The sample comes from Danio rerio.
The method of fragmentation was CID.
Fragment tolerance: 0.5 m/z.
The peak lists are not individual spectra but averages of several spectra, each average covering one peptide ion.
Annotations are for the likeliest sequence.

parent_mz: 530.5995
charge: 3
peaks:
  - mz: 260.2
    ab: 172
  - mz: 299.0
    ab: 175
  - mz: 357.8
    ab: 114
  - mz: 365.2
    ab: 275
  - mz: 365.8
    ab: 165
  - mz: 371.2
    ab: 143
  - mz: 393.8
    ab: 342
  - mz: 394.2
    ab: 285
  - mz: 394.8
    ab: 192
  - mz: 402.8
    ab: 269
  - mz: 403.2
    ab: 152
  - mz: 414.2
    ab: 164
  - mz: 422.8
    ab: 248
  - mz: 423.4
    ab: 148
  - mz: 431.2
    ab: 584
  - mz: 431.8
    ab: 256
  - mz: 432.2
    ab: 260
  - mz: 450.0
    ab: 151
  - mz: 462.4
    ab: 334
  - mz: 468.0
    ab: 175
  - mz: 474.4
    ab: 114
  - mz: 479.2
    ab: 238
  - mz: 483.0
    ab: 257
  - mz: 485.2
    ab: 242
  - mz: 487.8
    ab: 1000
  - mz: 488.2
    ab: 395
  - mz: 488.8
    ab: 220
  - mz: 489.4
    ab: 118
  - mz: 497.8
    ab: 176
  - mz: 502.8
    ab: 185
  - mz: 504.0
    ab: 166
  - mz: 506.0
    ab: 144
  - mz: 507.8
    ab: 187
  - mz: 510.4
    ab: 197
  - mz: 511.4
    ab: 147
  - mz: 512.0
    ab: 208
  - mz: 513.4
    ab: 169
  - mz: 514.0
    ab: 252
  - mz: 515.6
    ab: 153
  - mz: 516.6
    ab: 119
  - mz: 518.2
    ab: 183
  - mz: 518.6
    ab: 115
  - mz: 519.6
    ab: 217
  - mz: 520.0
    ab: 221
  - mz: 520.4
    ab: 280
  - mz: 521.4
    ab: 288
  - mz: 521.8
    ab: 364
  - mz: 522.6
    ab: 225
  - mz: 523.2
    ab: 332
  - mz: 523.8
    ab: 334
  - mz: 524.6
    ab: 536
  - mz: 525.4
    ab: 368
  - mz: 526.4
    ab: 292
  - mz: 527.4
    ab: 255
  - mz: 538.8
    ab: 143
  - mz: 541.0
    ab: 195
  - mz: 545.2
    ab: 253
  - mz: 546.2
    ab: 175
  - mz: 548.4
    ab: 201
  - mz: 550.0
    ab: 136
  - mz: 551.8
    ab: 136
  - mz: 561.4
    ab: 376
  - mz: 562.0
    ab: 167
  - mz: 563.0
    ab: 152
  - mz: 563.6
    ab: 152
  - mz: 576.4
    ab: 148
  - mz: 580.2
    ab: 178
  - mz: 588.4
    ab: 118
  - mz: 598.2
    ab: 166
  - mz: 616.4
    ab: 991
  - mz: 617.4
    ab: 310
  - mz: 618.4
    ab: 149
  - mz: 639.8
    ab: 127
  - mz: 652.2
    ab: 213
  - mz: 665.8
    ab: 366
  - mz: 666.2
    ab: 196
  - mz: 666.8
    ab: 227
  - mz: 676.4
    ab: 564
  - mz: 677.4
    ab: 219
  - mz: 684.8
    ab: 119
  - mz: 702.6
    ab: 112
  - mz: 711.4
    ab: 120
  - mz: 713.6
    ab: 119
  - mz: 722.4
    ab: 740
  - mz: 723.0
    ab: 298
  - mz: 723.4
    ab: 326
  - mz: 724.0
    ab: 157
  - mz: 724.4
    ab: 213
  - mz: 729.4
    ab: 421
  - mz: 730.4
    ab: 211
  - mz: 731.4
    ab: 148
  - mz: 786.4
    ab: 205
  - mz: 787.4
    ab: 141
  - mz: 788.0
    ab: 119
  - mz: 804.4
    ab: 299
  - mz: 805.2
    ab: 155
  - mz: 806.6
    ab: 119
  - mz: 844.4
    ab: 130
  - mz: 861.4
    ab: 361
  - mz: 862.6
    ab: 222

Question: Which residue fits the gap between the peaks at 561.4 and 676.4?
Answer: The gap amounts to 115.0; the matching residue is aspartate (D) at residue mass 115.0.

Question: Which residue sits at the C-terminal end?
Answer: The residue is lysine (K).

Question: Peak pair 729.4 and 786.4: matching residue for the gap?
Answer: The peaks are 57.0 apart, matching glycine (G) with residue mass 57.0.

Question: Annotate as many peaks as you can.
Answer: 260.2: y2+, 474.4: y4+, 561.4: y5+, 676.4: y6+, 804.4: y7+, 402.8: y7++, 861.4: y8+, 431.2: y8++, 487.8: y9++, 523.2: y10++, 545.2: b5+, 729.4: b7+, 365.2: b7++, 786.4: b8+, 393.8: b8++, 665.8: b13++, 722.4: b14++, 414.2: b4-H2O+, 616.4: b12++ or b6+, 524.6: parent-H2O+++, 677.4: y6+ isotope, 730.4: b7+ isotope, 862.6: y8+ isotope

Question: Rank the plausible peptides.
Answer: {"AC[Carbamidomethyl]AELALGQDSDVLK": "confident, 99%"}

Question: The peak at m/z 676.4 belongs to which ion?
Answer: The ion y6+ gives the peak at m/z 676.4; it corresponds to the last 6 residues (DSDVLK), charge 1+.

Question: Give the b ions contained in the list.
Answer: b5, b7, b8, b13 and b14.